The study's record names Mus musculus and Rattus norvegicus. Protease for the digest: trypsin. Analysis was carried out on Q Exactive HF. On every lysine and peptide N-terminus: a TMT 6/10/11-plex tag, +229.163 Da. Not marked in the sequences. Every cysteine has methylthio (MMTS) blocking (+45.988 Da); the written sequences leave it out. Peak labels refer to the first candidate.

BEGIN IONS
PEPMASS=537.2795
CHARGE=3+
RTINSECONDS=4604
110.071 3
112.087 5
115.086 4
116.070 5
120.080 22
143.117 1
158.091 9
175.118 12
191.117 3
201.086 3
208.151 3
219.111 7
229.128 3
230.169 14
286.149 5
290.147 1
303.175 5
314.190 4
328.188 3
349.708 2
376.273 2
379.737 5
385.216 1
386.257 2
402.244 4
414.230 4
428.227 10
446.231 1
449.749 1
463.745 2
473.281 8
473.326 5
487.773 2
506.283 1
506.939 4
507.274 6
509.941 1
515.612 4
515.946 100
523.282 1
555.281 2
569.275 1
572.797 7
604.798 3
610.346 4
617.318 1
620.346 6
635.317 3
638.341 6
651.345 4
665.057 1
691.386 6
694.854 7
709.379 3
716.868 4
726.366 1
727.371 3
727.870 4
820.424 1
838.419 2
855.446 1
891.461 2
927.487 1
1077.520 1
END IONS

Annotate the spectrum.
175.118 [y1]; 303.175 [y3]; 402.244 [y4]; 473.281 [y5]; 620.346 [y6]; 691.386 [y7]; 820.424 [y8]; 891.461 [y9]; 446.231 [y9 2+]; 1077.520 [y11]; 617.318 [y12 2+]; 569.275 [b8 2+]; 604.798 [b9 2+]; 158.091 [y1-NH3]; 229.128 [y2-NH3]; 286.149 [y3-NH3]; 385.216 [y4-NH3]; 855.446 [b6-CH4SO]; 515.946 [precursor-CH4SO 3+]; 290.147 [internal-AFA]; 112.087 [Imm-R-NH3]; 120.080 [Imm-F]; 230.169 [cleaved tag]

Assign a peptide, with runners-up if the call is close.
M(+15.99)RGEAEAFAVGAR, probability 0.99

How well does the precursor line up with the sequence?
Theory gives m/z 537.2821; the error is then -4.9 ppm.

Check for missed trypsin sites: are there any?
Yes, 1; the enzyme did not cut after R2.

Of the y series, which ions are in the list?
y1, y3, y4, y5, y6, y7, y8, y9, y11 and y12.

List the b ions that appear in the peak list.
b8 and b9.